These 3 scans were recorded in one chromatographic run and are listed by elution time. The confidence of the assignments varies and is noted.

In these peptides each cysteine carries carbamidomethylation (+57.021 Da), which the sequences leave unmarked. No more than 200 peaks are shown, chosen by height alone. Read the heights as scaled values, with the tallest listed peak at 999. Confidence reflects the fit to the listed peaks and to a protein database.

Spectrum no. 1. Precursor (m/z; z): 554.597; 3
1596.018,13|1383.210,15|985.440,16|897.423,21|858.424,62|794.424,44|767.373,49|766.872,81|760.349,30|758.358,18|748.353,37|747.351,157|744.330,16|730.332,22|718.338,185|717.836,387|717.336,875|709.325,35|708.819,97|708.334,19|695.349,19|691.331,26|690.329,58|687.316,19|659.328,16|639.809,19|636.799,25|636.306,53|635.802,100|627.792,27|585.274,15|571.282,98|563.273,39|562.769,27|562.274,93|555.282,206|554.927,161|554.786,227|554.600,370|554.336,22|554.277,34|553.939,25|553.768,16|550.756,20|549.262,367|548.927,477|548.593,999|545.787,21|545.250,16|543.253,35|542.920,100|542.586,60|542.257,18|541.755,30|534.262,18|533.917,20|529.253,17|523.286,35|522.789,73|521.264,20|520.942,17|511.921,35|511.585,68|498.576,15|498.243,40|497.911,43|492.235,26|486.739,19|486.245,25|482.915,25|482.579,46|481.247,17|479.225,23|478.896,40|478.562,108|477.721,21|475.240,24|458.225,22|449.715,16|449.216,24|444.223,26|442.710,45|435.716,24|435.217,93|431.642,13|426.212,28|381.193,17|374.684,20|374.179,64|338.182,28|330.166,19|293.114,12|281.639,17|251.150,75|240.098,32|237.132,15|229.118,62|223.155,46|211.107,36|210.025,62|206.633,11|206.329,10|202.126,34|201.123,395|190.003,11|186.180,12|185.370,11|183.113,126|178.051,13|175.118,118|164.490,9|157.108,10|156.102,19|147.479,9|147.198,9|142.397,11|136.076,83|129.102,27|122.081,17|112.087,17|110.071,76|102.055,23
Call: EVYERTHGQSHYR (99%)
Mods: none; Protein match: Protamine-2 (PRM2, P04554); Cleavage: one end was not made by the enzyme
Peak identities: y1 = 175.118 | y2 = 338.182 | y3 = 475.240 | y4 = 562.274 | y4 2+ = 281.639 | y5 = 690.329 | y6 = 747.351 | y6 2+ = 374.179 | y7 2+ = 442.710 | y9 2+ = 571.282 | y10 2+ = 635.802 | y11 2+ = 717.336 | y11 3+ = 478.562 | y12 2+ = 766.872 | y12 3+ = 511.585 | b2 = 229.118 | b7 2+ = 458.225 | b9 2+ = 550.756 | b12 2+ = 744.330 | y1-H2O = 157.108 | y4-NH3 = 545.250 | y6-NH3 = 730.332 | y11-H2O 2+ = 708.334 | y11-NH3 2+ = 708.819 | y12-NH3 2+ = 758.358 | b2-H2O = 211.107 | b7-H2O = 897.423 | b7-H2O 2+ = 449.216 | b8-H2O 2+ = 477.721 | b9-H2O 2+ = 541.755 | b10-H2O 2+ = 585.274 | a1 = 102.055 | a2 = 201.123 | parent-H2O 3+ = 548.593 | parent 3+ = 554.600 | int YE = 293.114 | imm(H) = 110.071 | imm(R-NH3) = 112.087 | imm(Y) = 136.076 | a2 iso1 = 202.126 | y6 2+ iso1 = 374.684 | b7-H2O 2+ iso1 = 449.715 | y11 3+ iso1 = 478.896 | y12 3+ iso1 = 511.921 | b9-H2O 2+ iso1 = 542.257 | parent-H2O 3+ iso1 = 548.927 | parent-H2O 3+ iso2 = 549.262 | y4 iso1 = 563.273 | y10 2+ iso1 = 636.306 | y5 iso1 = 691.331 | y11-NH3 2+ iso1 = 709.325 | y11 2+ iso1 = 717.836 | y11 2+ iso2 = 718.338 | y6 iso1 = 748.353 | y12 2+ iso1 = 767.373

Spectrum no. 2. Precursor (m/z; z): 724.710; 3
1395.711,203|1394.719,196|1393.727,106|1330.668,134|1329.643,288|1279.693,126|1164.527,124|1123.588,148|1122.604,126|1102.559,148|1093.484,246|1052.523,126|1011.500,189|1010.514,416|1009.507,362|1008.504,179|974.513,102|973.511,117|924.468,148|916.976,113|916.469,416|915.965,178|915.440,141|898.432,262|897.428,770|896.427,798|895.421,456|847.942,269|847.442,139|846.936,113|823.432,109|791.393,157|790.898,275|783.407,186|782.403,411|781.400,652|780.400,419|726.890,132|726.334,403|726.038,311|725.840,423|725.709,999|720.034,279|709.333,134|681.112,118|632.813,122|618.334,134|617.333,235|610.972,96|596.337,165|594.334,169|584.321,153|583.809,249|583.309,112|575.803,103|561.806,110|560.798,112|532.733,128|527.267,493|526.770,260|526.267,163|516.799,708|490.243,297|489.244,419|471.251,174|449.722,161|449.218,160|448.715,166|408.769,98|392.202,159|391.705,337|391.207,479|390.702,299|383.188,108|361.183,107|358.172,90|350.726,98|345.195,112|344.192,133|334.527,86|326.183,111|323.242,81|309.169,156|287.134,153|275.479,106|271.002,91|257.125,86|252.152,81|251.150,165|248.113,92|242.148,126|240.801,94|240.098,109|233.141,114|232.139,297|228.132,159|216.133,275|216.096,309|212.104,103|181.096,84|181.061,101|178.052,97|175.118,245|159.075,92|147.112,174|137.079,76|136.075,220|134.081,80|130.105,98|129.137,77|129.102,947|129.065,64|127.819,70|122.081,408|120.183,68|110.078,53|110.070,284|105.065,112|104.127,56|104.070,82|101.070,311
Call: SKQHLGGSQQLLN[+0.9840]YKQEGR (99%)
Mods: deamidation on N13; Protein match: Semenogelin-2 (SEMG2, Q02383)
Peak identities: y1 = 175.118 | y2 = 232.139 | y3 = 361.183 | y3 2+ = 181.096 | y4 = 489.244 | y5 = 617.333 | y5 2+ = 309.169 | y6 = 780.400 | y6 2+ = 390.702 | y7 = 895.421 | y8 = 1008.504 | b2 = 216.133 | b3 = 344.192 | b5 = 594.334 | b6 2+ = 326.183 | b10 2+ = 526.267 | int LGG = 228.132 | imm(Q) = 101.070 | imm(H) = 110.070 | imm(Y) = 136.075 | y2 iso1 = 233.141 | y5 iso1 = 618.334

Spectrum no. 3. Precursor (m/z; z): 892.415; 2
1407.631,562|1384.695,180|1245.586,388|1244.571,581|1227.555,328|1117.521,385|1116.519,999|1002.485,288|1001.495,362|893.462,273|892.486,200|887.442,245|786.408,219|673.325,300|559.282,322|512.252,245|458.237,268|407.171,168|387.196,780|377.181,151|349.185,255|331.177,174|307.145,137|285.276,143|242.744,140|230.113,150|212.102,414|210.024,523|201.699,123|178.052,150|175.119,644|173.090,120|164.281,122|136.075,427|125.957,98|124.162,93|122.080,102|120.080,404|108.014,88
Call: ATGFYQN[+0.9840]NTLNTAPDR (75%); ATGFYQNN[+0.9840]TLNTAPDR (25%)
Protein match: Piercer of microtubule wall 2 protein (PIERCE2, H3BRN8)
Peak identities (top candidate): y1 = 175.119 | y3 = 387.196 | y4 = 458.237 | y5 = 559.282 | y6 = 673.325 | y7 = 786.408 | y8 = 887.442 | y9 = 1001.495 | y10 = 1116.519 | y11 = 1244.571 | y12 = 1407.631 | b2 = 173.090 | b3 = 230.113 | b4 = 377.181 | y11-NH3 = 1227.555 | b3-H2O = 212.102 | a4 = 349.185 | imm(F) = 120.080 | imm(Y) = 136.075 | y10 iso1 = 1117.521

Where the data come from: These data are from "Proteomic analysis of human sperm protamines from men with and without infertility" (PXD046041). Taxon: Homo sapiens. Recorded for this sample: material: sperm; extract: acid-extracted protamines, gel bands of protamine 1 and 2. The digesting enzyme was trypsin. The instrument used was Orbitrap Fusion Lumos.